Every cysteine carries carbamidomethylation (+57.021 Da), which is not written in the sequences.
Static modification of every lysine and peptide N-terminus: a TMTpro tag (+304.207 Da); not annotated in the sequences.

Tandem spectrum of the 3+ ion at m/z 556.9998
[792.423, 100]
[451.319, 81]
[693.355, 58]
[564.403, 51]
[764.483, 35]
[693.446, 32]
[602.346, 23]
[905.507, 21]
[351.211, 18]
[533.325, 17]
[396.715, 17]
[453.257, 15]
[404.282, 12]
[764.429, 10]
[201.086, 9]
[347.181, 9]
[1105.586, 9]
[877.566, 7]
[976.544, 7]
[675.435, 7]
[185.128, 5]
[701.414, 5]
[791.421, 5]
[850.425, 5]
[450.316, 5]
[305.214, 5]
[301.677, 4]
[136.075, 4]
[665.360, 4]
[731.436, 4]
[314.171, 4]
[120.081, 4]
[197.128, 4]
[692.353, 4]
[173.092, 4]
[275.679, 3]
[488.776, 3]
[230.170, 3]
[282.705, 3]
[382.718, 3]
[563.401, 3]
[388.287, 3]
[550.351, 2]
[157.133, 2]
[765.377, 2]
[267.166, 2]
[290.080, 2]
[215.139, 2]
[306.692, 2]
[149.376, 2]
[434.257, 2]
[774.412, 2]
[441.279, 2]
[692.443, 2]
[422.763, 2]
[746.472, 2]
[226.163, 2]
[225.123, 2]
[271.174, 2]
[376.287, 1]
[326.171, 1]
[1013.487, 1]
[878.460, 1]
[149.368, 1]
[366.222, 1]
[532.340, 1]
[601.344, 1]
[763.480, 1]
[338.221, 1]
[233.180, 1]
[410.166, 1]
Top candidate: VECVLAELK
P(correct): 99%
Explained intensity: 73%
Bond coverage: 8 of 8
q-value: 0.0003
Protein: Ribosomal biogenesis protein LAS1L (LAS1L, Q9Y4W2)
Organism: Homo sapiens
Neutral mass: 1667.978 Da
Order not shown by the fragments: none
Fragment annotation:
  792.423 b4
  451.319 y1
  693.355 b3
  564.403 y2
  764.483 y4
  693.446 y3
  905.507 b5
  533.325 b2
  404.282 b1
  764.429 a4
  201.086 internal-AE
  1105.586 b7
  877.566 y5
  976.544 b6
  675.435 y3-H2O
  185.128 internal-LA
  305.214 cleaved tag
  665.360 a3
  314.171 internal-LAE
  173.092 internal-AE-CO
  282.705 y2 2+
  157.133 internal-LA-CO
  290.080 internal-EC
  774.412 b4-H2O
  746.472 y4-H2O
  226.163 y1 2+
  376.287 a1
  338.221 y3-H2O 2+

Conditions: Taxonomy: Homo sapiens. The sample: strain: GSC456; material: glioblastoma stem cells; health: glioblastoma; fraction: 04. Protease: trypsin. The measurements used Orbitrap Fusion Lumos as the mass spectrometer and HCD for fragmentation.